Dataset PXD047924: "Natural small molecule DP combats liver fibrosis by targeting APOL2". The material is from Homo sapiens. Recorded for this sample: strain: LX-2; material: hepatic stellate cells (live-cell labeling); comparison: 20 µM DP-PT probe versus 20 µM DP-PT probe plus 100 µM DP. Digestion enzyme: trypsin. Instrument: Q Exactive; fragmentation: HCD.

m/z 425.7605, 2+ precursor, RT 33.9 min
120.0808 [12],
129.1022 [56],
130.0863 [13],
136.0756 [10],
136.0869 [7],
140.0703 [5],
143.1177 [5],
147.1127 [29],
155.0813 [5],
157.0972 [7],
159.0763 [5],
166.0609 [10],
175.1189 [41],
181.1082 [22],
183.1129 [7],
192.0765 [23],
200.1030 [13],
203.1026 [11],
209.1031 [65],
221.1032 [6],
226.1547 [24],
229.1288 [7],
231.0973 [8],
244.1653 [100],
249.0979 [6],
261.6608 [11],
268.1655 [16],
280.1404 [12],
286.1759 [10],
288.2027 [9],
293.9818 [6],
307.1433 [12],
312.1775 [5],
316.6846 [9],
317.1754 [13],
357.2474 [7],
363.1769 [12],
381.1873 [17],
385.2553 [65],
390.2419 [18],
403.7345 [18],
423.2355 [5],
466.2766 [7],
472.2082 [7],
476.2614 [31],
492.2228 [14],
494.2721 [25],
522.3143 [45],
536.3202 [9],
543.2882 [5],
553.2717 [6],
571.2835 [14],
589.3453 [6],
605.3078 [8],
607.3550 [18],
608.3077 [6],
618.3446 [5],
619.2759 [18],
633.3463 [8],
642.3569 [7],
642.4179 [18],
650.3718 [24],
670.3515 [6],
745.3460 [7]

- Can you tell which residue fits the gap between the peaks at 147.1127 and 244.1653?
  The step is 97.0526; proline (P) has residue mass 97.0528 and matches it.

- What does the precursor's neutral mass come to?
  Using (m/z − 1.00728) × 2, the mass is 849.506 Da.

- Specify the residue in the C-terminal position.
  K, lysine.

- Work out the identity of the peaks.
  147.1127 -> y1 +K, 244.1653 -> y2 +P, 357.2474 -> y3 +I, 642.4179 -> y6 +ATI, 390.2419 -> y7^2+ +H, 209.1031 -> b2 +AH, 280.1404 -> b3 +A, 381.1873 -> b4 +T, 494.2721 -> b5 +I, 607.3550 -> b6 +I, 129.1022 -> y1-H2O, 130.0863 -> y1-NH3, 226.1547 -> y2-H2O, 363.1769 -> b4-H2O, 476.2614 -> b5-H2O, 589.3453 -> b6-H2O, 181.1082 -> a2, 466.2766 -> a5, 268.1655 -> int ATI-H2O, 286.1759 -> int ATI, 423.2355 -> int HATI

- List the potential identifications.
  AHATIIPK (99%)